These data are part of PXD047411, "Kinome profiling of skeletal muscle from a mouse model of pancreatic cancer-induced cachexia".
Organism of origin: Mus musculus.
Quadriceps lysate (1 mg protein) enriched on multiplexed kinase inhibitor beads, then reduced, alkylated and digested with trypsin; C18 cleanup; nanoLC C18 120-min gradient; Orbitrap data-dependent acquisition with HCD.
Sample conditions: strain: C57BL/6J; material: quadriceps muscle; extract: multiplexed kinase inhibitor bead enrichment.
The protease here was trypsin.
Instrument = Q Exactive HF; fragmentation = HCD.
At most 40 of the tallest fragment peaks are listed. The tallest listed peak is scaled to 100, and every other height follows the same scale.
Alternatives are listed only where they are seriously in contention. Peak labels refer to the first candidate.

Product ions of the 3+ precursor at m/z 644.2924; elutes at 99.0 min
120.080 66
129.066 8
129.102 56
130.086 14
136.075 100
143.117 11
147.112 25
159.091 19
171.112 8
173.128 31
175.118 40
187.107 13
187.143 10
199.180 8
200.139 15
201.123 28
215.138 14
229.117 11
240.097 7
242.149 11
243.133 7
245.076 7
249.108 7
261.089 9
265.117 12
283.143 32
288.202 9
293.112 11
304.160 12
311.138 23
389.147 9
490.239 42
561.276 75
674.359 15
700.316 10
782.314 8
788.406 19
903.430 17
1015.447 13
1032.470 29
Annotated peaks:
ion	m/z
y(1)	175.118
y(2)	304.160
y(3)	490.239
y(4)	561.276
y(5)	674.359
y(6)	788.406
y(7)	903.430
y(8)	1032.470
b(2)	311.138
y(8)-17	1015.447
b(6)-18	782.314
a(2)	283.143
TV-28 internal	173.128
TV internal	201.123
VE internal	229.117
ED internal	245.076
ME internal	261.089
MEQ internal	389.147
Imm-F	120.080
Imm-Y	136.075
Imm-W	159.091
Best match: YFMEQTVEDNLAWER
Chance of being right: 99%
Could also be: -
Mods: none
Chemical formula: C86H123N21O28S
Error: -0.7 ppm
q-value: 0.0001
Protein match: Myomesin 2 (Myom2, Q14BI5)
Residues: 129-143
Taxon: Mus musculus
Precursor neutral mass: 1929.855 Da